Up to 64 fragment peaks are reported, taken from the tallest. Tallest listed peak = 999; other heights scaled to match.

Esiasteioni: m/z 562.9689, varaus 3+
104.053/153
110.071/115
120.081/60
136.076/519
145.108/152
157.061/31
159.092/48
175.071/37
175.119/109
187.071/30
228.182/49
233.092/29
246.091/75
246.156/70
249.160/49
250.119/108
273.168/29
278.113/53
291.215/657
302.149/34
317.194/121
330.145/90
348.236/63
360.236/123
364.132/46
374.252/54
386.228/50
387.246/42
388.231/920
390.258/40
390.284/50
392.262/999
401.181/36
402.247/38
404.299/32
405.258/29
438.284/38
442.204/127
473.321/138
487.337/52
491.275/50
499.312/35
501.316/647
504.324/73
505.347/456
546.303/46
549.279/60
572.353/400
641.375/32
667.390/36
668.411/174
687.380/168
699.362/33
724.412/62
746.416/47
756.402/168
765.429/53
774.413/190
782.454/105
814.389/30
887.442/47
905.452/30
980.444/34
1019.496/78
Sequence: [iTRAQ4plex]-TAAIAN[Deamidated]SMNYLTK[iTRAQ4plex], confident, 99%
Modified residues: an iTRAQ 4-plex tag on the N-terminus, deamidation on N6 and an iTRAQ 4-plex tag on K13; Monoisotopic mass: 1685.8902 Da; Share of listed intensity explained: 80%; Bond coverage: 12 of 12; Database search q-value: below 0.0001; Protein: UDP-glucose:glycoprotein glucosyltransferase 1 (Uggt1, Q6P5E4); Location: 732-744; Taxon: Mus musculus; Observed mass: 1685.885 Da; Stretches of unproven order: none
Peaks accounted for: 291.215 is y1+, 392.262 is y2+, 505.347 is y3+, 668.411 is y4+, 782.454 is y5+, 246.156 is b1+, 317.194 is b2+, 388.231 is b3+, 501.316 is b4+, 572.353 is b5+, 687.380 is b6+, 774.413 is b7+, 905.452 is b8+, 1019.496 is b9+, 374.252 is y2-H2O+, 487.337 is y3-H2O+, 765.429 is y5-NH3+, 549.279 is y8-H2O++, 756.402 is b7-H2O+, 887.442 is b8-H2O+, 360.236 is a3+, 473.321 is a4+, 746.416 is a7+, 187.071 is AN[Deamidated] internal, 246.091 is MN internal, 250.119 is NY-CO internal, 278.113 is NY internal, 104.053 is Imm-M, 136.076 is Imm-Y, 145.108 is whole tag

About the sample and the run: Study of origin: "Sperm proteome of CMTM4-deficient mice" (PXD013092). Sample origin: Mus musculus. Sample conditions: material: sperm; itraq mix: Cmtm4 knockout and wild type. Enzyme used for proteolysis: trypsin. The measurements were made on Q Exactive.